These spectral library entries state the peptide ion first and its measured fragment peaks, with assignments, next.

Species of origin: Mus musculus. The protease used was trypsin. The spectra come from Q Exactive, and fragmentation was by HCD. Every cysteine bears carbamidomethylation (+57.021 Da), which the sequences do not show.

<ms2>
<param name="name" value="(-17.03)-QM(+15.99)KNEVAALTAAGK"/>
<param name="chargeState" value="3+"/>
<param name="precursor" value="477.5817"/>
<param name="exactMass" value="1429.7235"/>
<mz_array>101.071 102.055 110.071 115.086 116.070 120.081 129.102 130.064 130.086 136.075 147.112 157.133 159.091 167.081 167.117 170.059 173.128 175.118 183.112 185.091 187.143 192.101 197.127 201.123 204.133 207.112 215.138 226.118 237.122 249.097 249.159 258.159 265.117 266.124 266.160 275.171 277.154 283.139 302.877 339.201 342.654 346.207 351.167 370.170 447.255 459.812 495.832 501.211 506.289 516.261 560.339 574.317 597.298 612.246 614.364 630.253 631.375 641.335 702.415 710.378 729.323 769.427 800.355 906.490</mz_array>
<intensity_array>22 14 37 17 13 34 67 11 9 100 13 9 35 9 14 9 11 31 11 9 25 8 9 15 20 10 14 16 50 11 23 23 17 9 21 30 9 13 25 9 10 19 9 9 40 11 82 11 21 9 21 8 16 8 8 45 24 61 24 8 13 17 10 8</intensity_array>
<ann>"Imm-Q" "Imm-E" "" "" "" "" "y1-18" "" "y1-17" "" "y1" "" "" "" "" "" "" "" "" "" "" "" "" "" "y2" "" "" "" "" "" "" "" "" "" "" "y3" "" "" "" "" "" "y4" "" "" "y5" "" "" "b4" "" "" "y6" "" "" "b5-18" "" "b5" "y7" "" "y8" "" "b6" "" "b7" ""</ann>
</ms2>
Posterior probability: 99%

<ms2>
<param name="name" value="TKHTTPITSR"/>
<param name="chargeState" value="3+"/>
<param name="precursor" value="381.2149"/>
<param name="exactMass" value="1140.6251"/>
<mz_array>84.045 84.081 86.097 98.060 102.055 104.107 110.071 112.087 115.086 129.102 130.086 133.985 136.075 147.112 156.076 158.092 173.128 175.118 183.149 202.107 204.898 205.915 211.144 221.103 225.626 230.150 231.124 239.113 246.977 252.108 262.151 267.145 274.153 276.150 280.812 285.815 287.170 290.930 294.025 302.663 302.887 308.808 310.020 311.669 314.817 315.671 318.791 321.022 324.676 324.802 326.817 336.802 346.172 349.198 352.797 357.802 362.821 363.198 363.789 370.808 450.243 476.282 551.293 573.335</mz_array>
<intensity_array>15 34 35 5 10 26 47 9 13 39 9 9 15 6 5 8 5 35 27 15 59 5 8 8 5 5 14 9 7 5 15 5 9 7 11 6 25 7 10 9 7 63 45 7 7 7 18 5 6 36 7 19 6 7 40 6 6 100 7 8 5 33 5 52</intensity_array>
<ann>"" "Imm-K-17" "Imm-L/I" "" "" "" "Imm-H" "Imm-R-17" "" "" "" "" "" "" "" "y1-17" "" "y1" "" "" "" "" "" "" "b4-18^2+" "b2" "" "" "" "" "y2" "" "" "b5-18^2+" "" "" "y5^2+" "" "" "" "" "" "" "" "" "" "" "" "b6-18^2+" "" "" "" "y3-17" "b3-18" "" "" "" "y3" "" "" "b4-18" "y4" "b5-18" "y5"</ann>
</ms2>
Posterior probability: 99%

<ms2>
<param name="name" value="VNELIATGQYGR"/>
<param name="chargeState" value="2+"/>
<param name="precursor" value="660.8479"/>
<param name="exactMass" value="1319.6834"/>
<mz_array>93.439 104.107 109.176 120.080 125.827 129.102 130.086 136.075 142.221 147.112 170.489 175.119 197.091 206.007 214.118 217.205 235.854 242.857 245.935 302.867 302.884 326.134 343.161 351.086 357.176 415.542 580.283 681.328 752.368 865.447 978.536</mz_array>
<intensity_array>6 6 5 9 5 9 6 8 5 10 6 7 6 100 19 6 5 6 5 6 9 7 30 5 10 7 8 10 35 29 7</intensity_array>
<ann>"" "" "" "" "" "" "" "Imm-Y" "" "" "" "y1" "b2-17" "" "b2" "" "" "" "" "" "" "b3-17" "b3" "" "internal NEL" "" "y5" "y6" "y7" "y8" "y9"</ann>
</ms2>
Posterior probability: 99%